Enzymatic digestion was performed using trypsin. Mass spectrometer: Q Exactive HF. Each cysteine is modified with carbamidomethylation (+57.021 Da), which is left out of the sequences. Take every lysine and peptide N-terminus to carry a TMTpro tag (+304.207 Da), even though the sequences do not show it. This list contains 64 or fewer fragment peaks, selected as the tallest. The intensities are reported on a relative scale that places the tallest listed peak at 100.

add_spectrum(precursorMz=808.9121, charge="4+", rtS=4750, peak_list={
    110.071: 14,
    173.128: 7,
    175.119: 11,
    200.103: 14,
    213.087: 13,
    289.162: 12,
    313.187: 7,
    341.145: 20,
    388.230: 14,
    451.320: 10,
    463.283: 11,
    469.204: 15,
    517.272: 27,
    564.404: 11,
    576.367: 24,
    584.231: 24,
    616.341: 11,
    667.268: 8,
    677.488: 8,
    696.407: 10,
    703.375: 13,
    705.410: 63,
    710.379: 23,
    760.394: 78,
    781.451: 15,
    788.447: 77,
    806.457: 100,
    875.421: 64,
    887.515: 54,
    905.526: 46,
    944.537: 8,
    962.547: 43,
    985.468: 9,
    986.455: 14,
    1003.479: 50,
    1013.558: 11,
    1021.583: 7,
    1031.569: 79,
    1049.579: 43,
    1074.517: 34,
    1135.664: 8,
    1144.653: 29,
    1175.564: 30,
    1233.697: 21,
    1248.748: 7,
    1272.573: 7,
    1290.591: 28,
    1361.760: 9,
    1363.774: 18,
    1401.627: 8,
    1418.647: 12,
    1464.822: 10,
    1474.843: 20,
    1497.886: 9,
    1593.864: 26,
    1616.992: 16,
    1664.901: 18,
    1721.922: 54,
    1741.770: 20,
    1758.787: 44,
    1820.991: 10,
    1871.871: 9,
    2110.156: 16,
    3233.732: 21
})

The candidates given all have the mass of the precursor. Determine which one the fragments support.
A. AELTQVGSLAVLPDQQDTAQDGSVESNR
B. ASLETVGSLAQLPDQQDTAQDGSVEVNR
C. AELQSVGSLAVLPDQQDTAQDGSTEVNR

Answer: B

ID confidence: 99%
Ions assigned: 175.119 (y1) | 200.103 (int(AQ)) | 213.087 (int(PD)) | 289.162 (y2) | 313.187 (int(LAQ)) | 341.145 (int(PDQ)) | 388.230 (y3) | 463.283 (b2) | 469.204 (int(PDQQ)) | 517.272 (y4) | 576.367 (b3) | 584.231 (int(PDQQD)) | 616.341 (y5) | 703.375 (y6) | 705.410 (b4) | 760.394 (y7) | 788.447 (b5-H2O) | 806.457 (b5) | 875.421 (y8) | 887.515 (b6-H2O) | 905.526 (b6) | 944.537 (b7-H2O) | 962.547 (b7) | 985.468 (y9-H2O) | 986.455 (y9-NH3) | 1003.479 (y9) | 1021.583 (a8) | 1031.569 (b8-H2O) | 1049.579 (b8) | 1074.517 (y10) | 1144.653 (b9-H2O) | 1175.564 (y11) | 1233.697 (b10) | 1272.573 (y12-H2O) | 1290.591 (y12) | 1361.760 (b11) | 1401.627 (y13-NH3) | 1418.647 (y13) | 1474.843 (b12) | 1741.770 (y16-NH3) | 1758.787 (y16) | 1871.871 (y17)